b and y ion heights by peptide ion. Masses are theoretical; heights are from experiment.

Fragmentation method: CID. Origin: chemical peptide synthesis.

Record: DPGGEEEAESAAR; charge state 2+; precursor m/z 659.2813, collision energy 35
peak 213.087 6 = b2
peak 246.156 8 = y2
peak 270.108 11 = b3
peak 302.656 2 = y6^2
peak 317.193 11 = y3
peak 327.130 17 = b4
peak 404.225 57 = y4
peak 431.699 2 = y8^2
peak 456.173 50 = b5
peak 533.268 47 = y5
peak 553.241 11 = y11^2
peak 585.215 42 = b6
peak 601.768 93 = y12^2
peak 604.305 74 = y6
peak 714.258 36 = b7
peak 733.348 70 = y7
peak 785.295 27 = b8
peak 862.390 100 = y8
peak 914.337 40 = b9
peak 991.433 38 = y9
peak 1001.369 7 = b10
peak 1048.454 33 = y10
peak 1072.406 6 = b11
peak 1105.476 31 = y11
peak 1143.444 9 = b12

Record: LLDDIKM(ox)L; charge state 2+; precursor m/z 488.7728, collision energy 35
peak 227.175 28 = b2
peak 260.662 1 = y4^2
peak 279.137 5 = y2
peak 342.202 11 = b3
peak 375.689 2 = y6^2
peak 407.232 15 = y3
peak 423.225 15 = b7^2
peak 432.231 4 = y7^2
peak 457.229 28 = b4
peak 520.316 9 = y4
peak 570.313 9 = b5
peak 635.343 12 = y5
peak 698.408 7 = b6
peak 750.370 100 = y6
peak 845.444 10 = b7
peak 863.454 7 = y7

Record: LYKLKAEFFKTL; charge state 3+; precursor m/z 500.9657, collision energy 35
peak 181.126 2 = y3^2
peak 203.128 2 = b3^2
peak 233.150 9 = y2
peak 254.660 9 = y4^2
peak 259.670 1 = b4^2
peak 277.155 11 = b2
peak 323.718 20 = b5^2
peak 328.194 3 = y5^2
peak 359.237 7 = b6^2
peak 361.245 6 = y3
peak 392.716 6 = y6^2
peak 405.250 6 = b3
peak 423.758 15 = b7^2
peak 428.234 8 = y7^2
peak 492.282 67 = y8^2
peak 508.313 4 = y4
peak 518.334 6 = b4
peak 548.824 25 = y9^2
peak 570.826 7 = b9^2
peak 612.871 100 = y10^2
peak 634.874 96 = b10^2
peak 646.429 7 = b5
peak 655.381 10 = y5
peak 685.398 28 = b11^2
peak 694.403 73 = y11^2
peak 717.466 7 = b6
peak 784.424 6 = y6
peak 846.508 4 = b7
peak 855.461 7 = y7
peak 983.556 1 = y8
peak 993.577 4 = b8
peak 1096.640 2 = y9
peak 1140.645 5 = b9

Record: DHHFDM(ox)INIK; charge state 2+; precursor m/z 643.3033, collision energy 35
peak 253.093 22 = b2
peak 260.197 2 = y2
peak 374.240 3 = y3
peak 390.152 6 = b3
peak 400.145 2 = b6^2
peak 487.324 2 = y4
peak 513.709 5 = b8^2
peak 517.260 42 = y8^2
peak 537.220 5 = b4
peak 570.251 6 = b9^2
peak 585.790 100 = y9^2
peak 634.359 72 = y5
peak 652.247 3 = b5
peak 749.386 9 = y6
peak 799.283 1 = b6
peak 896.455 26 = y7
peak 912.367 3 = b7
peak 1026.410 3 = b8
peak 1033.514 34 = y8
peak 1139.494 4 = b9

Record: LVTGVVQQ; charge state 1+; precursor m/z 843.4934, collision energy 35
peak 275.135 11 = y2
peak 371.229 10 = b4
peak 374.203 28 = y3
peak 470.297 50 = b5
peak 473.272 3 = y4
peak 530.293 10 = y5
peak 569.366 81 = b6
peak 631.341 82 = y6
peak 697.424 100 = b7
peak 730.409 2 = y7

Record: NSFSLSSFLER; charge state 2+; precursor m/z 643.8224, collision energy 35
peak 202.082 8 = b2
peak 304.162 16 = y2
peak 349.151 32 = b3
peak 369.693 2 = y6^2
peak 417.246 20 = y3
peak 436.183 15 = b4
peak 469.751 2 = y8^2
peak 543.285 38 = y9^2
peak 549.267 19 = b5
peak 564.314 28 = y4
peak 586.801 27 = y10^2
peak 636.299 10 = b6
peak 651.346 43 = y5
peak 723.331 5 = b7
peak 738.378 100 = y6
peak 851.462 39 = y7
peak 870.399 6 = b8
peak 938.494 90 = y8
peak 983.483 7 = b9
peak 1085.563 44 = y9
peak 1112.526 9 = b10
peak 1172.595 1 = y10

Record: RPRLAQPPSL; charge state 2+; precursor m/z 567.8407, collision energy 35
peak 219.134 4 = y2
peak 254.161 15 = b2
peak 316.187 15 = y3
peak 361.725 13 = b6^2
peak 410.262 13 = b3
peak 413.239 100 = y4
peak 458.777 11 = b8^2
peak 502.293 74 = b9^2
peak 523.346 7 = b4
peak 541.298 7 = y5
peak 594.383 4 = b5
peak 722.442 30 = b6
peak 881.520 15 = y8
peak 978.573 17 = y9
peak 1003.580 9 = b9